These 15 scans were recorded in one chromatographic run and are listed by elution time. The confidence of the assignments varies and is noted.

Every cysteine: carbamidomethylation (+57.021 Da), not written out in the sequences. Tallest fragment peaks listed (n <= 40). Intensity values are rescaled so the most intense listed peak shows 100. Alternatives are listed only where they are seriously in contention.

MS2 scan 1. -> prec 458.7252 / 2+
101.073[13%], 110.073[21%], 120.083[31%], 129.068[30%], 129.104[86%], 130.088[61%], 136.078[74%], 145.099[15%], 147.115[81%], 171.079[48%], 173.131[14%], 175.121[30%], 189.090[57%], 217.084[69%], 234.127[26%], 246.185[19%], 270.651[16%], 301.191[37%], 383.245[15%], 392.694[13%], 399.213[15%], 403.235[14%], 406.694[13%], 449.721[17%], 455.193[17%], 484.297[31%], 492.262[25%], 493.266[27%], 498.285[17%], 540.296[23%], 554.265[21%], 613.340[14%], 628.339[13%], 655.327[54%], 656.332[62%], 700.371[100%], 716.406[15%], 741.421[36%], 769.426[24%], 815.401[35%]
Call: TDSETHVK (probable, 90%)
Chemical formula: C37H61N11O16
Matched peaks:
m/z 147.115: y1
m/z 246.185: y2
m/z 383.245: y3
m/z 484.297: y4
m/z 613.340: y5
m/z 700.371: y6
m/z 815.401: y7
m/z 217.084: b2
m/z 129.104: y1-H2O
m/z 130.088: y1-NH3
m/z 189.090: a2
m/z 449.721: precursor-H2O++
m/z 455.193: internal-SETH
m/z 110.073: immonium H

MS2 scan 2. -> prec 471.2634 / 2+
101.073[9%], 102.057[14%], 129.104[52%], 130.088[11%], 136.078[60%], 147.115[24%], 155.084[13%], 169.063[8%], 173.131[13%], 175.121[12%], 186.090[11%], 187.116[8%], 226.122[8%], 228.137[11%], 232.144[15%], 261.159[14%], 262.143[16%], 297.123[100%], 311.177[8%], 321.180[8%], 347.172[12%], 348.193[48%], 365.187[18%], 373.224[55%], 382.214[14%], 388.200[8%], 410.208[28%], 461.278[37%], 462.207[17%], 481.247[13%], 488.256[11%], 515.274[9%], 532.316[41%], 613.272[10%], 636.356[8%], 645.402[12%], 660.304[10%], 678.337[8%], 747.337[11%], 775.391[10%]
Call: (-18.01)-EGQLAISNK (likely, 75%)
Matched peaks:
m/z 147.115: y1
m/z 261.159: y2
m/z 348.193: y3
m/z 461.278: y4
m/z 532.316: y5
m/z 645.402: y6
m/z 169.063: b2
m/z 297.123: b3
m/z 410.208: b4
m/z 481.247: b5
m/z 129.104: y1-H2O
m/z 130.088: y1-NH3
m/z 382.214: a4
m/z 186.090: internal-GQ
m/z 101.073: immonium Q
m/z 102.057: immonium E

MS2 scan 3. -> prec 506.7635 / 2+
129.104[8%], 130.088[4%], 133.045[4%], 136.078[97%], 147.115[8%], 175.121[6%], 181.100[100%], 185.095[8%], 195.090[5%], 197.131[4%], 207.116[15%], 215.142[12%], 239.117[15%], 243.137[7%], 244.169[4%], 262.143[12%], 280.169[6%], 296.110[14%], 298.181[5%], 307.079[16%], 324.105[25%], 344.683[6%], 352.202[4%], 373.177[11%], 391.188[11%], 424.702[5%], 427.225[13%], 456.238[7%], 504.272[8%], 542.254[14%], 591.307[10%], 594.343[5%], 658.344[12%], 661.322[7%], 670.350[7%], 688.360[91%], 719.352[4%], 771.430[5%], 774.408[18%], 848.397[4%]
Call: THLELEDR (possible, 60%)
Matched peaks:
m/z 175.121: y1
m/z 661.322: y5
m/z 774.408: y6
m/z 456.238: y7++
m/z 239.117: b2
m/z 352.202: b3

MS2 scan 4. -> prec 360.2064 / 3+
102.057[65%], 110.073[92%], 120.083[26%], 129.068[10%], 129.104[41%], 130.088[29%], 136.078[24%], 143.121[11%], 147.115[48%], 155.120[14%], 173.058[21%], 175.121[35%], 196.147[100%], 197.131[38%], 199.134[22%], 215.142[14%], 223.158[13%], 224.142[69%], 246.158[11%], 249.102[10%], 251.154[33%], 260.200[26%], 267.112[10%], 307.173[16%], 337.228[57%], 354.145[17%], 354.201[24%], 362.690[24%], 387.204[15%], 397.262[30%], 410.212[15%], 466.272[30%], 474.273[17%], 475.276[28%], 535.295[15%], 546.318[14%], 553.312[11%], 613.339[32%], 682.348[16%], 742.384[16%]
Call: none found

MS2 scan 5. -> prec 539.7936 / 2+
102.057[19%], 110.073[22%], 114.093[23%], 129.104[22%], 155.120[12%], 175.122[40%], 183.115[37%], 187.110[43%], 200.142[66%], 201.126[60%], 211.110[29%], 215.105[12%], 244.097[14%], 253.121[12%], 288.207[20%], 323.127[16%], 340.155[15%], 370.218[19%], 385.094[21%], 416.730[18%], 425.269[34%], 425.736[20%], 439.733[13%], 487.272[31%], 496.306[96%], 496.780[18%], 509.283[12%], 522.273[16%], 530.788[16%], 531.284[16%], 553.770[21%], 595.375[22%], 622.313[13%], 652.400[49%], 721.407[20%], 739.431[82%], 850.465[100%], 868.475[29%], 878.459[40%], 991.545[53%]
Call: N(-17.03)IESGVAHIR (likely, 75%)
Matched peaks:
m/z 175.122: y1
m/z 288.207: y2
m/z 425.269: y3
m/z 496.306: y4
m/z 595.375: y5
m/z 652.400: y6
m/z 739.431: y7
m/z 370.218: y7++
m/z 868.475: y8
m/z 211.110: b2
m/z 340.155: b3
m/z 850.465: y8-H2O
m/z 425.736: y8-H2O++
m/z 323.127: b3-NH3
m/z 183.115: a2
m/z 530.788: precursor-H2O++
m/z 531.284: precursor-NH3++
m/z 102.057: immonium E
m/z 110.073: immonium H

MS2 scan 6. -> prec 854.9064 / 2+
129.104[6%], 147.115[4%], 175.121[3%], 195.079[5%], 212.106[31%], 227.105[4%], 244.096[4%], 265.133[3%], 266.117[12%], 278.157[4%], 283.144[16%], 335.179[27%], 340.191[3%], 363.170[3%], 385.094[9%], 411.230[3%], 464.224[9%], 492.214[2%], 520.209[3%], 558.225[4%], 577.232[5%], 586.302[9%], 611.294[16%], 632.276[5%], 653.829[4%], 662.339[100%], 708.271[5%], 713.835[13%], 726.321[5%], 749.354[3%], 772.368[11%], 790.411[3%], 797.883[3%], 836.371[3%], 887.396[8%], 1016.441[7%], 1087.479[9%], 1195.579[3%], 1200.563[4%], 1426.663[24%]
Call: NPAPEIAEN(+0.98)GEPGQER (confident, 99%)
Chemical formula: C70H109N21O29
Matched peaks:
m/z 175.121: y1
m/z 586.302: y5
m/z 772.368: y7
m/z 887.396: y8
m/z 1016.441: y9
m/z 1087.479: y10
m/z 1200.563: y11
m/z 1426.663: y13
m/z 713.835: y13++
m/z 749.354: y14++
m/z 797.883: y15++
m/z 212.106: b2
m/z 283.144: b3
m/z 195.079: b2-NH3
m/z 265.133: b3-H2O
m/z 266.117: b3-NH3
m/z 363.170: b4-NH3
m/z 492.214: b5-NH3
m/z 227.105: internal-PE
m/z 340.191: internal-PEI
m/z 411.230: internal-APEI

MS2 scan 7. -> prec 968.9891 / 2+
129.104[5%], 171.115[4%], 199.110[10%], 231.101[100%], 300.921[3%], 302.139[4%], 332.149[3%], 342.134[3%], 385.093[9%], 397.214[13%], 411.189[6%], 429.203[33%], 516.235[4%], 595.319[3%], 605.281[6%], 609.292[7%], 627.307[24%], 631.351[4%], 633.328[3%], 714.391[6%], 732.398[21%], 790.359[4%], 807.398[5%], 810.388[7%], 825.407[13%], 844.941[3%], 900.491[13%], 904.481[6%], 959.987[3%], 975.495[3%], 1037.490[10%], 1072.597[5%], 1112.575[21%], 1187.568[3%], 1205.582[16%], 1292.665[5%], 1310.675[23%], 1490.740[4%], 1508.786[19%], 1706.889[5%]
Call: VKGGSTTTPAPDPTPTPDPT (probable, 90%)
Chemical formula: C83H133N21O32
Matched peaks:
m/z 332.149: y3
m/z 429.203: y4
m/z 627.307: y6
m/z 825.407: y8
m/z 1037.490: y10
m/z 1205.582: y12
m/z 631.351: b7
m/z 732.398: b8
m/z 900.491: b10
m/z 1112.575: b12
m/z 1310.675: b14
m/z 1508.786: b16
m/z 199.110: y2-H2O
m/z 411.189: y4-H2O
m/z 609.292: y6-H2O
m/z 807.398: y8-H2O
m/z 1187.568: y12-H2O
m/z 714.391: b8-H2O
m/z 1292.665: b14-H2O
m/z 959.987: precursor-H2O++
m/z 397.214: internal-PTPT

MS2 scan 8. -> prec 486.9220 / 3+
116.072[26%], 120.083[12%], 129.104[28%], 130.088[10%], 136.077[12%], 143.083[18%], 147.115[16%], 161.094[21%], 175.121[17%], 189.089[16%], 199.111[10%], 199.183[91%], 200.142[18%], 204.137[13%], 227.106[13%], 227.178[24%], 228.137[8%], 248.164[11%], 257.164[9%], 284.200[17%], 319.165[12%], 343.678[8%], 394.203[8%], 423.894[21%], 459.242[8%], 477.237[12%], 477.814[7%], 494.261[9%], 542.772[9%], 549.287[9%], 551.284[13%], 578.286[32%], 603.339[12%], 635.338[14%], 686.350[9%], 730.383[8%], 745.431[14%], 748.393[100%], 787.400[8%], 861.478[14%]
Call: ENINSLTHCITR as its M+1 isotope (probable, 90%)
Chemical formula: C59H100N20O21S
Matched peaks:
m/z 175.121: y1
m/z 549.287: y4
m/z 686.350: y5
m/z 343.678: y5++
m/z 787.400: y6
m/z 394.203: y6++
m/z 494.261: y8++
m/z 551.284: y9++
m/z 542.772: y9-NH3++

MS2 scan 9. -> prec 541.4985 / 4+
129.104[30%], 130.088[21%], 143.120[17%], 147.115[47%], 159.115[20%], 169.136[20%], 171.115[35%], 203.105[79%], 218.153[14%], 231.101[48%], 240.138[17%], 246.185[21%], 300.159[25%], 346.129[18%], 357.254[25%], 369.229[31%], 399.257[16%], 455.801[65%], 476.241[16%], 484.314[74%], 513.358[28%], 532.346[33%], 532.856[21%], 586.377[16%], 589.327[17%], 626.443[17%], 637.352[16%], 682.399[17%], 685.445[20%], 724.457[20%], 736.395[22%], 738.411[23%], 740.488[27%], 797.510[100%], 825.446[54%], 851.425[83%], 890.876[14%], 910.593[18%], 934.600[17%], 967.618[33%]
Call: no peptide assigned

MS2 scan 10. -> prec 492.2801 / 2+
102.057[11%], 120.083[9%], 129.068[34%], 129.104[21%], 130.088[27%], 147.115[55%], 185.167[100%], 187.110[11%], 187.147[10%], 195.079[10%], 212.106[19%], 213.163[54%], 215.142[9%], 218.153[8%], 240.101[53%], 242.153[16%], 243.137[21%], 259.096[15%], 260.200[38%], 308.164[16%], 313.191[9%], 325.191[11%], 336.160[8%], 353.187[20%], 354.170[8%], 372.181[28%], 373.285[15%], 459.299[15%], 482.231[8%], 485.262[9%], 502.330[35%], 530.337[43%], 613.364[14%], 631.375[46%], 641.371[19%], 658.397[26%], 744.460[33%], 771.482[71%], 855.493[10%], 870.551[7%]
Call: (-18.01)-EQLEEIIK (likely, 75%)
Matched peaks:
m/z 147.115: y1
m/z 260.200: y2
m/z 373.285: y3
m/z 502.330: y4
m/z 631.375: y5
m/z 744.460: y6
m/z 240.101: b2
m/z 353.187: b3
m/z 482.231: b4
m/z 129.104: y1-H2O
m/z 130.088: y1-NH3
m/z 613.364: y5-H2O
m/z 855.493: y7-NH3
m/z 336.160: b3-NH3
m/z 212.106: a2
m/z 325.191: a3
m/z 215.142: internal-LE-CO
m/z 242.153: internal-QL
m/z 243.137: internal-LE
m/z 259.096: internal-EE
m/z 354.170: internal-LEE-H2O
m/z 372.181: internal-LEE
m/z 102.057: immonium E

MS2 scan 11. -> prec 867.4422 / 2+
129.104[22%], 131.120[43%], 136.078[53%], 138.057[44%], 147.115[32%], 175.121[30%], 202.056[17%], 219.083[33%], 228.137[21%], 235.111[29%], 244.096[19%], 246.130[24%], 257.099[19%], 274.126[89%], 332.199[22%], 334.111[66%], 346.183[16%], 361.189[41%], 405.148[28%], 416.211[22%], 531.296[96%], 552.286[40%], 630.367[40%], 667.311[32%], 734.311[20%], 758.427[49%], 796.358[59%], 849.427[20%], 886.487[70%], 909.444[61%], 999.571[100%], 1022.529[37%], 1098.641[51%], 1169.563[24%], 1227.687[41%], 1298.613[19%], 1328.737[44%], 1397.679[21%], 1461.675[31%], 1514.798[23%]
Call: AM(+15.99)DATEVLQQVGLGER as its M+1 isotope (confident, 99%)
Chemical formula: C71H121N21O27S
Matched peaks:
m/z 175.121: y1
m/z 361.189: y3
m/z 531.296: y5
m/z 630.367: y6
m/z 758.427: y7
m/z 886.487: y8
m/z 999.571: y9
m/z 1098.641: y10
m/z 1227.687: y11
m/z 1328.737: y12
m/z 1514.798: y14
m/z 219.083: b2
m/z 334.111: b3
m/z 405.148: b4
m/z 734.311: b7
m/z 228.137: internal-QV

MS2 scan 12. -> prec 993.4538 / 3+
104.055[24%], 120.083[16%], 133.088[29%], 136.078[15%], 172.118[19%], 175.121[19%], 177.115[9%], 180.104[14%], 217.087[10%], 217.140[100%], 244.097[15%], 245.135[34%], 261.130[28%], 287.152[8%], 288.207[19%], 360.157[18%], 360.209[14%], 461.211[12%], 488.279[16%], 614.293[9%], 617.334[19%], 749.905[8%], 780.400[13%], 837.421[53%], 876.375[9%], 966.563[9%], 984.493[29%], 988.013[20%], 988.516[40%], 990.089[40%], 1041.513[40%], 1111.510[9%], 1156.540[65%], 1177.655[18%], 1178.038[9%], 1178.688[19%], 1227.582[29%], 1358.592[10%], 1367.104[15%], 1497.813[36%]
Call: MLDTYDQLQHDFNEAN(+0.98)GFGYEAEIR as its M+1 isotope (probable, 90%)
Chemical formula: C130H185N33O46S
Matched peaks:
m/z 175.121: y1
m/z 288.207: y2
m/z 617.334: y5
m/z 780.400: y6
m/z 837.421: y7
m/z 984.493: y8
m/z 1041.513: y9
m/z 1156.540: y10
m/z 1227.582: y11
m/z 614.293: y11++
m/z 1367.104: y23++
m/z 245.135: b2
m/z 461.211: b4
m/z 1111.510: y19-NH3++
m/z 1358.592: y23-NH3++
m/z 217.140: a2
m/z 244.097: internal-DQ
m/z 104.055: immonium M
m/z 120.083: immonium F
m/z 136.078: immonium Y

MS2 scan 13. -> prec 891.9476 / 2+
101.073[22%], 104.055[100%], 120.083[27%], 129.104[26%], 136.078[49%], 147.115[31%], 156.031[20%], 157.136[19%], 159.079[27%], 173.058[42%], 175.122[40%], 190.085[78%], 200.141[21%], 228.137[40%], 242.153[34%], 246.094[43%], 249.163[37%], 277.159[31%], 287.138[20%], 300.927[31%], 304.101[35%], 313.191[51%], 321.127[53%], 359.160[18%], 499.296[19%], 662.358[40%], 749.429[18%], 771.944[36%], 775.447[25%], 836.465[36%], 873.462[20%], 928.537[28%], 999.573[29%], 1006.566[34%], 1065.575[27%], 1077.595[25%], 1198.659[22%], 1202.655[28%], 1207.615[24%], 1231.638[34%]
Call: YITGQVINIDGGMVMNG as its M+1 isotope (probable, 90%)
Chemical formula: C76H124N20O25S2
Matched peaks:
m/z 190.085: y2
m/z 321.127: y3
m/z 277.159: b2
m/z 662.358: b6
m/z 775.447: b7
m/z 1231.638: b12
m/z 173.058: y2-NH3
m/z 304.101: y3-NH3
m/z 249.163: a2
m/z 246.094: internal-GGM
m/z 287.138: internal-TGQ
m/z 101.073: immonium Q
m/z 104.055: immonium M
m/z 136.078: immonium Y

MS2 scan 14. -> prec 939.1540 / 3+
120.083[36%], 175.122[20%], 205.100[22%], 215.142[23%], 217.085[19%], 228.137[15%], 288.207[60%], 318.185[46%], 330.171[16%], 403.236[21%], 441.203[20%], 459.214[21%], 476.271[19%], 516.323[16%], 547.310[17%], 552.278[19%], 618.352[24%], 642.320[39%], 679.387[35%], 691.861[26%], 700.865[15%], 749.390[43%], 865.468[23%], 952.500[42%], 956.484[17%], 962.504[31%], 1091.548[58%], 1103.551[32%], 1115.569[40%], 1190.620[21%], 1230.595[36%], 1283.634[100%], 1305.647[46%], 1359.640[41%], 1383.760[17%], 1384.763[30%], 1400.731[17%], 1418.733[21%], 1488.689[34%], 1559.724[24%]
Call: IDEERVDVFLTTIPLDEYNEIYK as its M+1 isotope (possible, 60%)
Matched peaks:
m/z 1283.634: y10
m/z 642.320: y10++
m/z 749.390: y12++
m/z 956.484: b8
m/z 1103.551: b9
m/z 552.278: b9++
m/z 1418.733: b12
m/z 1400.731: b12-H2O
m/z 700.865: b12-H2O++
m/z 330.171: a3
m/z 120.083: immonium F

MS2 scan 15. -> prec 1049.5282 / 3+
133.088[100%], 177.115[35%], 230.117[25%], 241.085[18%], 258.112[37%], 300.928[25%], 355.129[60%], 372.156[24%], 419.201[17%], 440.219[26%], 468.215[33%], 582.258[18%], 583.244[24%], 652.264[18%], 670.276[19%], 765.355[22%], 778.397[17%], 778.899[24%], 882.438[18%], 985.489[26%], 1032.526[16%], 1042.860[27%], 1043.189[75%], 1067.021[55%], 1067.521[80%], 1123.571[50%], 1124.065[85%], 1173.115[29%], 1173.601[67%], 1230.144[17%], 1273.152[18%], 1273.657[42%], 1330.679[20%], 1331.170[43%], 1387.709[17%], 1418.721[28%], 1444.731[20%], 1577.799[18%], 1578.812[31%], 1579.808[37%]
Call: QENLDSLVIYGDLEHGGNFSYLTGFVTR as its M+2 isotope (probable, 90%)
Chemical formula: C141H210N36O46
Matched peaks:
m/z 1418.721: y13
m/z 778.397: y14++
m/z 985.489: y18++
m/z 1067.021: y19++
m/z 1123.571: y20++
m/z 1273.152: y23++
m/z 1330.679: y24++
m/z 258.112: b2
m/z 372.156: b3
m/z 1173.601: y10-NH3
m/z 241.085: b2-NH3
m/z 355.129: b3-NH3
m/z 468.215: b4-NH3
m/z 582.258: b5-H2O
m/z 583.244: b5-NH3
m/z 670.276: b6-NH3
m/z 882.438: b8-NH3
m/z 230.117: a2
m/z 1042.860: precursor-H2O+++
m/z 1043.189: precursor-NH3+++
m/z 778.899: y14++ iso1
m/z 1067.521: y19++ iso1
m/z 1124.065: y20++ iso1
m/z 1273.657: y23++ iso1
m/z 1331.170: y24++ iso1

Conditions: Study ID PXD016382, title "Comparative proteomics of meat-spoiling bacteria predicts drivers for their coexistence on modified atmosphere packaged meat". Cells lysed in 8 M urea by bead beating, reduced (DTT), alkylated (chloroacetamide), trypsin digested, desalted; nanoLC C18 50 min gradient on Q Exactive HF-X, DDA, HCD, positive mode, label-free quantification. The sample: material: bacterial cells; medium: meat simulation medium; time: exponential growth phase. The enzyme used for digestion was trypsin. Mass spectrometer: Q Exactive HF-X. Fragmentation method: HCD.